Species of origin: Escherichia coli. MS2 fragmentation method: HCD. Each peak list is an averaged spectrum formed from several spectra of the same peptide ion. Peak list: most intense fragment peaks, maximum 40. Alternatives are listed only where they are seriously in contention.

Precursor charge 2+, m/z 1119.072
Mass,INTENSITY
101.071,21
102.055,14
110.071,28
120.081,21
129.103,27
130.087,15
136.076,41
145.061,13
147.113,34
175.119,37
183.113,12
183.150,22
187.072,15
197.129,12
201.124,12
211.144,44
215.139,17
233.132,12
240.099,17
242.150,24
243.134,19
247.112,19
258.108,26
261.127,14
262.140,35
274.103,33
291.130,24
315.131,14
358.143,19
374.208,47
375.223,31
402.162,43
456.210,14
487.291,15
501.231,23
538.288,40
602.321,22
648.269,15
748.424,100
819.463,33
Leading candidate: SGEQVM[+15.9949]LVTNETLAPLYLDK [99%]
PTMs: oxidation on M6 | Calculated mass: 2236.1297 Da | Cleavages seen: 11 of 19 | Protein's organism: Escherichia coli
Fragment matches: 101.071 immonium Q | 102.055 immonium E | 129.103 y1-H2O | 130.087 y1-NH3 | 136.076 immonium Y | 145.061 b2 | 147.113 y1 | 183.113 int VT-H2O | 183.150 int PL-CO | 187.072 int GE | 197.129 int TL-H2O | 201.124 int VT | 211.144 int PL | 215.139 int TL | 233.132 int M[+15.9949]L-CO | 240.099 int EQ-H2O | 247.112 int VM[+15.9949] | 258.108 int EQ | 261.127 int M[+15.9949]L | 262.140 y2 | 274.103 b3 | 315.131 int GEQ | 374.208 int PLY | 375.223 y3 | 402.162 b4 | 487.291 int PLYL | 501.231 b5 | 538.288 y4 | 602.321 int PLYLD | 648.269 b6 | 748.424 y6 | 819.463 y7